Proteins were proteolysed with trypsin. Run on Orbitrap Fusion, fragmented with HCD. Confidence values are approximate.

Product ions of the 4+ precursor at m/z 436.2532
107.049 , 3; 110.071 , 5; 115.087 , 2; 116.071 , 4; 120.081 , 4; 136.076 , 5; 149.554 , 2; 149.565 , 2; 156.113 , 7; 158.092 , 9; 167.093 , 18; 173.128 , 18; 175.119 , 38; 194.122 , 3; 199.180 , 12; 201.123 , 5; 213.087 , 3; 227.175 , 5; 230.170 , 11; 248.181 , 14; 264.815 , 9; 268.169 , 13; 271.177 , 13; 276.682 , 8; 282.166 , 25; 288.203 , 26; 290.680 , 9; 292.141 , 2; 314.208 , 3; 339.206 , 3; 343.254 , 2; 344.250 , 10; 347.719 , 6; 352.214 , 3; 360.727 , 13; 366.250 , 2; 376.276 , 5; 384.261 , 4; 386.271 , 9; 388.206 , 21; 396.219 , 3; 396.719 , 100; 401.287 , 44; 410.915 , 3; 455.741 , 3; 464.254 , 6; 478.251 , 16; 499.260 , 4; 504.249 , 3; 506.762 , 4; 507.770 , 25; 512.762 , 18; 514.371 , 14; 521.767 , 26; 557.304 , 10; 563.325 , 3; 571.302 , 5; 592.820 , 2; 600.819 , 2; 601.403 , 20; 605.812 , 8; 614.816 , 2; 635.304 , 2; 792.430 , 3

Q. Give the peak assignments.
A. 110.071 (immonium H); 136.076 (immonium Y); 158.092 (y(1)-NH3); 173.128 (int(SL-CO)); 175.119 (y(1)); 194.122 (b(2) 3+); 199.180 (int(LL-CO)); 201.123 (int(SL)); 213.087 (int(PD)); 227.175 (int(LL)); 230.170 (intact tag); 264.815 (b(4) 3+); 271.177 (y(2)-NH3); 282.166 (b(2)-NH3 2+); 288.203 (y(2)); 290.680 (b(2) 2+); 292.141 (int(H(cam)P)); 314.208 (int(SLL)); 339.206 (b(3) 2+); 384.261 (y(3)-NH3); 386.271 (b(1)); 388.206 (b(4)-NH3 2+); 396.719 (b(4) 2+); 401.287 (y(3)); 478.251 (b(5) 2+); 512.762 (b(6)-H2O 2+); 514.371 (y(4)); 521.767 (b(6) 2+); 563.325 (b(2)-NH3); 571.302 (b(7) 2+); 601.403 (y(5)); 605.812 (b(8)-H2O 2+); 614.816 (b(8) 2+); 792.430 (b(4))

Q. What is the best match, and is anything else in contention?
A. (tmt)-RH(cam)PDYSVSLLLR, probability 90%

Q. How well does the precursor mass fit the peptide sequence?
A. Using the theoretical m/z of 436.2532, one obtains an error of -0.1 ppm.

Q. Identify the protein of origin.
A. Albumin (ALB, P08835), residues 360 to 371 (not unique: other genes encoding it, 26).